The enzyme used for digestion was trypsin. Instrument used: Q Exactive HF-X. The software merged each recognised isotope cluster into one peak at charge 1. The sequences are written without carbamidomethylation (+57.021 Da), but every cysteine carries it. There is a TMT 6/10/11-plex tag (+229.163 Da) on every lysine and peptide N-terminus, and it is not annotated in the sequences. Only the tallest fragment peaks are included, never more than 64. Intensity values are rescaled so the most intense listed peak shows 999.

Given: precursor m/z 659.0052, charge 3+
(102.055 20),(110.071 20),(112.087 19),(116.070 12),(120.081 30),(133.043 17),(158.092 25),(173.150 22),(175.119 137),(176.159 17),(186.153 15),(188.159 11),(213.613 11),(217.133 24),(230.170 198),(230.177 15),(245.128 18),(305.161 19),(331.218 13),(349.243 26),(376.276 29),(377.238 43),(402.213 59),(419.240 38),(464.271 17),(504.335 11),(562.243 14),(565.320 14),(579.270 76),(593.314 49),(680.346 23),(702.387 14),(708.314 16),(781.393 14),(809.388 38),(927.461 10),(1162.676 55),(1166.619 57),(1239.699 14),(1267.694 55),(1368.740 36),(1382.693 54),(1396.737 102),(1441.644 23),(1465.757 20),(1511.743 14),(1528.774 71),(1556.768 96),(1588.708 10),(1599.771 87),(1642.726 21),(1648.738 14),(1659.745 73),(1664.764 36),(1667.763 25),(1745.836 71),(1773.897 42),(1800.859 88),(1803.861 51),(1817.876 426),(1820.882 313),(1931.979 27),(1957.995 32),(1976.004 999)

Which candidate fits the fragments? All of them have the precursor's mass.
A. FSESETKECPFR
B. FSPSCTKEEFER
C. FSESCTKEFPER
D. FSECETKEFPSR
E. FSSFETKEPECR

The answer is A. A count of matched b and y ions gives 15 for A, 5 for B, 8 for C, 7 for D and 5 for E.

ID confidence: 0.99
Assigned peaks:
immonium E: 102.055
immonium R-NH3: 112.087
immonium F: 120.081
immonium C(cam): 133.043
y1-NH3: 158.092
y1: 175.119
whole tag: 230.170
y2-NH3: 305.161
a1: 349.243
b1: 377.238
y3-NH3: 402.213
y3: 419.240
b2: 464.271
y4-NH3: 562.243
a3: 565.320
y4: 579.270
b3: 593.314
b4: 680.346
y5: 708.314
a5: 781.393
b5: 809.388
y7: 1166.619
a7: 1239.699
b7: 1267.694
a8: 1368.740
y9: 1382.693
b8: 1396.737
y10: 1511.743
a9: 1528.774
b9: 1556.768